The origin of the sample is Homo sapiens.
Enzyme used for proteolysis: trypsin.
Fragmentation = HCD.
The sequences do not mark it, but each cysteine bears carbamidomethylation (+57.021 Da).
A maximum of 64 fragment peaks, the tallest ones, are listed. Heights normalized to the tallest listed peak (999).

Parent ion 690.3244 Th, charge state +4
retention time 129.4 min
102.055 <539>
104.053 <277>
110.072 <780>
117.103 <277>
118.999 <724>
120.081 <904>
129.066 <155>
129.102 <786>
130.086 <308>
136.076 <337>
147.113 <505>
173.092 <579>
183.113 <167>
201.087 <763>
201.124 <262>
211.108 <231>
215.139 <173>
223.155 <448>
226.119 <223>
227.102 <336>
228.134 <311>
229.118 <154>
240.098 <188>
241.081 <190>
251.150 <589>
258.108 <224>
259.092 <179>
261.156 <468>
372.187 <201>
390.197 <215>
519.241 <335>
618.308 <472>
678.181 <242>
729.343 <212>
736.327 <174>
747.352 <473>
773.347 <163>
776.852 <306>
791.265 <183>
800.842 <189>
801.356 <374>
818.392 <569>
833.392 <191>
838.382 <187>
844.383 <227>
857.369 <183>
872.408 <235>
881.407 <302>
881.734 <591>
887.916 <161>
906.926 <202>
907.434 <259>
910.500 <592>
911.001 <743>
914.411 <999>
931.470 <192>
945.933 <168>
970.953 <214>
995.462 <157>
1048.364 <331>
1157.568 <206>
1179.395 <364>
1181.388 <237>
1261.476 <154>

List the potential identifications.
VQEFEHVN(deam)GRWSMPELAEVEENK
Probability correct: 0.95
Other contenders: none close

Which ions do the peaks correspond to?
147.113 is y1 | 261.156 is y2 | 390.197 is y3 | 519.241 is y4 | 618.308 is y5 | 747.352 is y6 | 818.392 is y7 | 931.470 is y8 | 1157.568 is y10 | 887.916 is y15^2+ | 844.383 is y21^3+ | 228.134 is b2 | 801.356 is b13^2+ | 914.411 is b15^2+ | 970.953 is b16^2+ | 833.392 is b21^3+ | 129.102 is y1-H2O | 130.086 is y1-NH3 | 372.187 is y3-H2O | 729.343 is y6-H2O | 211.108 is b2-NH3 | 102.055 is imm E | 104.053 is imm M | 110.072 is imm H | 120.081 is imm F

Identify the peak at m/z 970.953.
The annotation at m/z 970.953 is b16^2+, which stands for the first 16 residues (VQEFEHVNGRWSMPEL), charge 2+.